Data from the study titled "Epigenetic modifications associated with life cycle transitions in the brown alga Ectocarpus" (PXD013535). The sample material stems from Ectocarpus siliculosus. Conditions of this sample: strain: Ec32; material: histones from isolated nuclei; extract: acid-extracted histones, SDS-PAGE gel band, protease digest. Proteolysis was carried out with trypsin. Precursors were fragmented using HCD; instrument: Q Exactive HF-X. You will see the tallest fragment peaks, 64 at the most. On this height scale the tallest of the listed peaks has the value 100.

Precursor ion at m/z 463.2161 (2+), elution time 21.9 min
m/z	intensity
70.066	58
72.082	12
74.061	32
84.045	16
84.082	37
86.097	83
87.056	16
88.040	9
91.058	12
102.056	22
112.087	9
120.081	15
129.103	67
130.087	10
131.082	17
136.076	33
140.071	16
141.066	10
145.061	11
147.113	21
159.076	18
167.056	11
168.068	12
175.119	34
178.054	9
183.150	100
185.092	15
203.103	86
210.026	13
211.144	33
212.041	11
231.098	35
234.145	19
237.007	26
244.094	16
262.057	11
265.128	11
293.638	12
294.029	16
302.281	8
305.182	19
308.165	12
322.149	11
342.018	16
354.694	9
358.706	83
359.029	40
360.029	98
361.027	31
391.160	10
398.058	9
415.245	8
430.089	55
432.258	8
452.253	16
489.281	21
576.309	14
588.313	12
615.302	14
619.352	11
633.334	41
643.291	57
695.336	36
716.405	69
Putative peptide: TENEFASK
P(correct): 99%
Lower-ranked matches: nothing close
Modified residues: none; Chemical formula: C39H60N10O16; Share of listed intensity explained: 26%; Bond coverage: 5 of 7; Neutral mass: 924.418 Da; Order not shown by the fragments: T1-E2, N3-E4
Fragment matches: a1 (74.061), E-H2O immonium (84.045), K-NH3 immonium (84.082), N immonium (87.056), E immonium (102.056), F immonium (120.081), y1-H2O (129.103), y1-NH3 (130.087), y1 (147.113), a2 (203.103), b2 (231.098), y2 (234.145), y3 (305.182), y4 (452.253), y6 (695.336)